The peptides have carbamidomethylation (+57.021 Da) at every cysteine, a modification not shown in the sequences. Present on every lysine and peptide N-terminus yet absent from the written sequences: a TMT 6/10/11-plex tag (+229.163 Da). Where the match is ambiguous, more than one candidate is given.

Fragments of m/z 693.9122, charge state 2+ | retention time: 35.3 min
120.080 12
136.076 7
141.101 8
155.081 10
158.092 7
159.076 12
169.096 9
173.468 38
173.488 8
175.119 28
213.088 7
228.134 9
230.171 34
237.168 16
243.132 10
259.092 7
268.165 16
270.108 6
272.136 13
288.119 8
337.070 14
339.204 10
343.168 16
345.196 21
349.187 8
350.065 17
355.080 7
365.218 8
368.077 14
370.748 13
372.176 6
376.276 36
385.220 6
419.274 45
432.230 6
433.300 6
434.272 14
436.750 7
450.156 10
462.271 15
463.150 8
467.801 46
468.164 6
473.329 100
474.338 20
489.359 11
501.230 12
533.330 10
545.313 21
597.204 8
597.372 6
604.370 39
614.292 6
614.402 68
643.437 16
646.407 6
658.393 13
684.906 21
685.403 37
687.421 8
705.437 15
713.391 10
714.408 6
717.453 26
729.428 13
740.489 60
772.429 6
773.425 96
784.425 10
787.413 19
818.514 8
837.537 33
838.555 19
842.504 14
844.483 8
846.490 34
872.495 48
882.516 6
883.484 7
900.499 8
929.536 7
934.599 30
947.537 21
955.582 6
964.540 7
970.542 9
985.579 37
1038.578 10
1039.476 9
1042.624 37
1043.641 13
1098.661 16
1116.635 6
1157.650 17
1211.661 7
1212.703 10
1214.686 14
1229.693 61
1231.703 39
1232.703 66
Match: DSLLDVILNR, confident, 99%
Modifications: only the fixed ones | Chemical formula: C58[13C]4H108N15[15N]O19 | Monoisotopic mass: 1385.8081 Da | Precursor mass error: +1.2 ppm | Matched intensity: 30% | Bond coverage: 9 of 9 | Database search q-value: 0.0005 | From protein: Inner-arm dynein f/I1 light chain (MOT7, A0A2K3E783) | Protein positions: 15-24 | Organism: Chlamydomonas reinhardtii | Precursor neutral mass: 1385.810 Da
Identified fragments:
158.092	y1-17
175.119	y1
230.171	cleaved tag
272.136	y2-17
345.196	b1
365.218	y6^2+
385.220	y3-17
432.230	b2
545.313	b3
597.372	y5-17
614.402	y5
658.393	b4
684.906	precursor-18^2+
685.403	precursor-17^2+
729.428	y6
773.425	b5
842.504	y7
872.495	b6
955.582	y8
985.579	b7
1042.624	y9
1098.661	b8
1212.703	b9

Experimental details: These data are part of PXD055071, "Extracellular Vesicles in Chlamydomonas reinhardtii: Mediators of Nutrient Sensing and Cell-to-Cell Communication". The biological material was derived from Chlamydomonas reinhardtii. The sample: material: extracellular vesicles from culture medium. Digestion was done with trypsin. Measured on Orbitrap Fusion (HCD).